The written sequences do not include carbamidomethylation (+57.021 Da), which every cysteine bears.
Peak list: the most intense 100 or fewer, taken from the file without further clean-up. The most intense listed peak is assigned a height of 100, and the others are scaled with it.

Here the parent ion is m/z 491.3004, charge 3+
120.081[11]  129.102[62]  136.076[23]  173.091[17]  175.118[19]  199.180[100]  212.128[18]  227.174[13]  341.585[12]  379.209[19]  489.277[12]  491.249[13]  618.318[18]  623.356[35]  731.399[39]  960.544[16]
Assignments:
- 175.118: y1 +R
- 489.277: y4 +KGE
- 618.318: y5 +E
- 731.399: y6 +L
- 960.544: y8 +TK
- 623.356: y11++ +TAL
- 227.174: b2 +LL
- 199.180: a2
- 173.091: int. TA
Candidate peptides:
1. LLTALTKLEKGER (confidence 0.99)
Modified residues: none
Chemical formula: C65H118N18O20
Mass error: +1.6 ppm
Cleavages seen: 6 of 12
Observed mass: 1470.879 Da
Order not shown by the fragments: T3-L5, T6-K7, K10-E12

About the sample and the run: The analysed material came from Microbacterium sp. Sample details: strain: Viu2A. Protein digestion was performed with trypsin. Run on Q Exactive HF.